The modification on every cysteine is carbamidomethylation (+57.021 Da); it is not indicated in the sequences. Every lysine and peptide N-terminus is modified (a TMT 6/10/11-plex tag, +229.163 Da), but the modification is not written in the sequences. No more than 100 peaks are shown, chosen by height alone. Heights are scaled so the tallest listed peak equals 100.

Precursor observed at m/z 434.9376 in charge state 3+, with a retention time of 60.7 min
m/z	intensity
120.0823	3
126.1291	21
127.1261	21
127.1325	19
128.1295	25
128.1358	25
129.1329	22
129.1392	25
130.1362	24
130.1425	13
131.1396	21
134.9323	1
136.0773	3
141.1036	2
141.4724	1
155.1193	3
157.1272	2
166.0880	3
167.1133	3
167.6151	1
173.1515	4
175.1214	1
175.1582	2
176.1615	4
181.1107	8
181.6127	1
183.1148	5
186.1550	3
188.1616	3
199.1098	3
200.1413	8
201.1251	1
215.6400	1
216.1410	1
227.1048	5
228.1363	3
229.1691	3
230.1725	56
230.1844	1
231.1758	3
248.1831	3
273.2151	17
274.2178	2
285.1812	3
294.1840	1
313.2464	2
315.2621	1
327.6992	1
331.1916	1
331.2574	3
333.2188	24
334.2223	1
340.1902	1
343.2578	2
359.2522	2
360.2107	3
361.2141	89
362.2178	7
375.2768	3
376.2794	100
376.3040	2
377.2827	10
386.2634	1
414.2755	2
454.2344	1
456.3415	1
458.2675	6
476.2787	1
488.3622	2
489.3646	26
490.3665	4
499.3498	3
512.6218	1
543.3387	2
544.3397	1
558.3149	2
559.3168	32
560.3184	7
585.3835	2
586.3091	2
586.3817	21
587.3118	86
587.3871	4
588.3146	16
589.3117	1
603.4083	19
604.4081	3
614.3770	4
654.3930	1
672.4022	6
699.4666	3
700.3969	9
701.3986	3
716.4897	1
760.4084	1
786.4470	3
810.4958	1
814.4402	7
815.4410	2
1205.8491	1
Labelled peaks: reporter ion at 126.1291 | reporter ion at 127.1261 | reporter ion at 127.1325 | reporter ion at 128.1295 | reporter ion at 128.1358 | reporter ion at 129.1329 | reporter ion at 129.1392 | reporter ion at 130.1362 | reporter ion at 130.1425 | reporter ion at 131.1396 | int(PE-CO) at 199.1098 | int(IN-CO) at 200.1413 | int(PE) at 227.1048 | int(IN) at 228.1363 | cleaved tag at 230.1725 | cleaved tag 13C at 231.1758 | a1 at 333.2188 | a1 13C at 334.2223 | int(PEI) at 340.1902 | y1-NH3 at 359.2522 | b1 at 361.2141 | b1 13C at 362.2178 | y1 at 376.2794 | y1 13C at 377.2827 | int(PEIN) at 454.2344 | b2 at 458.2675 | y2 at 489.3646 | y2 13C at 490.3665 | a3 at 559.3168 | a3 13C at 560.3184 | y3-NH3 at 586.3817 | b3 at 587.3118 | y3-NH3 13C at 587.3871 | b3 13C at 588.3146 | y3 at 603.4083 | y3 13C at 604.4081 | a4 at 672.4022 | y4-NH3 at 699.4666 | b4 at 700.3969 | b4 13C at 701.3986 | y4 at 716.4897 | a5 at 786.4470 | b5 at 814.4402 | b5 13C at 815.4410
Ranked matches:
1) MPEINIK [confident, 99%]
PTMs: only the fixed ones; Elemental formula: C53[13C]8H105N11[15N]2O15S; Theoretical neutral mass: 1301.7783 Da; Precursor mass error: +9.7 ppm; Share of listed intensity explained: 85%; Precursor neutral mass: 1301.791 Da; Stretches of unproven order: none

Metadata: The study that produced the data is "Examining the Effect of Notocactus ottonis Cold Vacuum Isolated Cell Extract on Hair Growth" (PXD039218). Recorded for this sample: organism: Mus musculus; material: skin; treatment: vehicle (propylene glycol, ethanol, water); time: 1 week; fraction: 4. Digestion of the proteins employed trypsin. Recorded with HCD fragmentation (instrument: Q Exactive).